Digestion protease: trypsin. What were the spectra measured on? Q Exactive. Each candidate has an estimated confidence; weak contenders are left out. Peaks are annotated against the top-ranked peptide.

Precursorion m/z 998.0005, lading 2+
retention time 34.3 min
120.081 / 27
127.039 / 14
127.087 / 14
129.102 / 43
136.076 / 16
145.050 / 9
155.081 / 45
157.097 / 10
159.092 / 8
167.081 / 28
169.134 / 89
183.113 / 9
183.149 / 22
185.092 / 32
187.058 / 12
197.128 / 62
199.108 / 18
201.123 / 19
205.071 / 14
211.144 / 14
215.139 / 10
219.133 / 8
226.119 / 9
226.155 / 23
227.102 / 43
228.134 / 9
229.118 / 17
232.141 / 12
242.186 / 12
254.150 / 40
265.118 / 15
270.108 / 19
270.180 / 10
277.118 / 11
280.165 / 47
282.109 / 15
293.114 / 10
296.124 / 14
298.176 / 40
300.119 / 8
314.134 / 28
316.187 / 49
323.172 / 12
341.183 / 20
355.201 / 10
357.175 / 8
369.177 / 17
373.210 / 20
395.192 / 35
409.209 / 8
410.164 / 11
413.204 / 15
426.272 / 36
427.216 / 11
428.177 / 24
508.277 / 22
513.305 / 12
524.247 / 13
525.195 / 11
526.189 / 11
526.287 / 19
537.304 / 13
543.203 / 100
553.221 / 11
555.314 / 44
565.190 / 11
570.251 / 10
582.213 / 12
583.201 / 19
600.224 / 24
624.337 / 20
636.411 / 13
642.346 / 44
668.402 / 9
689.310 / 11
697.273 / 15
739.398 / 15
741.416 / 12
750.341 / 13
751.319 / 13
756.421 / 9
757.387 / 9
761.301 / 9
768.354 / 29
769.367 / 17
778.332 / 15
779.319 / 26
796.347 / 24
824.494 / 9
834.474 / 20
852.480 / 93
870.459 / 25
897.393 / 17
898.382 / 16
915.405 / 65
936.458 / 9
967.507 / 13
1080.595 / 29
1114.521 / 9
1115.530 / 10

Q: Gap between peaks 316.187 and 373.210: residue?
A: The gap is 57.023, which matches glycine (G), residue mass 57.021.

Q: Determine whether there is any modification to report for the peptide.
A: The answer is no.

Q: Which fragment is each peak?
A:
219.133,y2
316.187,y3
373.210,y4
689.310,y7
915.405,y9
229.118,b2
413.204,b4
526.287,b5
741.416,b7
870.459,b8
967.507,b9
1080.595,b10
355.201,y4-H2O
897.393,y9-H2O
898.382,y9-NH3
395.192,b4-H2O
508.277,b5-H2O
201.123,a2
298.176,a3
254.150,int(GPV)
270.108,int(DGP)
282.109,int(DPS-H2O)
296.124,int(SEP-H2O)
300.119,int(DPS)
314.134,int(SEP)
369.177,int(DGPV)
426.272,int(PSIK)
427.216,int(SEPI)
428.177,int(PESN)
513.305,int(PSIKS)
543.203,int(PESND)
600.224,int(PESNDG)
642.346,int(PSIKSE)

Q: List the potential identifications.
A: IDPSIKSEPIPESNDGPVT
Match probability: 0.99
Alternatives: none found

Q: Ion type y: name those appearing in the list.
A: y2, y3, y4, y7 and y9.

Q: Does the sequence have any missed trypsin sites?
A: The chain stayed uncut after K6, which makes 1.